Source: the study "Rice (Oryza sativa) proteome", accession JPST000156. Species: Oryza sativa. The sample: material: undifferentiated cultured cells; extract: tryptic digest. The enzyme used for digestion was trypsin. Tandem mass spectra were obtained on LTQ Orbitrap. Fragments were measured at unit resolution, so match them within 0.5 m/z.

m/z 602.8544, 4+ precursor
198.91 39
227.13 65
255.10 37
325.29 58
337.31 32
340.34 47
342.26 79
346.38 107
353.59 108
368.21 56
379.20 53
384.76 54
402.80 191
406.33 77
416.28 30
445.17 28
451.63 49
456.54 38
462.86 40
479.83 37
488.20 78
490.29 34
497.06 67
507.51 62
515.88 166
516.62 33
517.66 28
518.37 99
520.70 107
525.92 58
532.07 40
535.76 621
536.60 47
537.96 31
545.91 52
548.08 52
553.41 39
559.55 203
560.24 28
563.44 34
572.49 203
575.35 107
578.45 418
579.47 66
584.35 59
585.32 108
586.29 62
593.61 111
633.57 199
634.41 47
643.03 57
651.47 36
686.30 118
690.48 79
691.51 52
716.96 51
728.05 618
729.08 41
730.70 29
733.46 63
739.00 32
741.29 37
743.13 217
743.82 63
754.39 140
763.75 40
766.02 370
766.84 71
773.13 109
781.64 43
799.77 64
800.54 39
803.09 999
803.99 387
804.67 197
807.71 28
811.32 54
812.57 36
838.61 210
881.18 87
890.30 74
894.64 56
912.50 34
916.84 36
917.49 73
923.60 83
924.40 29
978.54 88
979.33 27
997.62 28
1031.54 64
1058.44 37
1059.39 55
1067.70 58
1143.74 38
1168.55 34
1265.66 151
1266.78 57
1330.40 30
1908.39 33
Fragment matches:
- 406.33: y6(2+)
- 462.86: y7(2+)
- 520.70: y8(2+)
- 1168.55: y9
- 585.32: y9(2+)
- 1265.66: y10
- 633.57: y10(2+)
- 754.39: y12(2+)
- 803.09: y13(2+)
- 535.76: y13(3+)
- 838.61: y14(2+)
- 559.55: y14(3+)
- 923.60: y16(2+)
- 728.05: y19(3+)
- 766.02: y20(3+)
- 227.13: b2
- 733.46: b7
- 804.67: b8
- 402.80: b8(2+)
- 515.88: b10(2+)
- 1143.74: b11
- 572.49: b11(2+)
- 743.13: b14(2+)
- 881.18: b16(2+)
- 1067.70: b19(2+)
- 337.31: b3-H2O
- 1266.78: y10+i
First choice: ILKAHGLAPEIPEDLYFLIKK
Estimated confidence: 0.99
Modified residues: none | Formula: C116H186N26O29 | Precursor error: +0.2 ppm | Bonds covered: 14 of 20 | Neutral mass: 2407.388 Da | Order taken from the database: K3-H5, G6-L7, F17-I19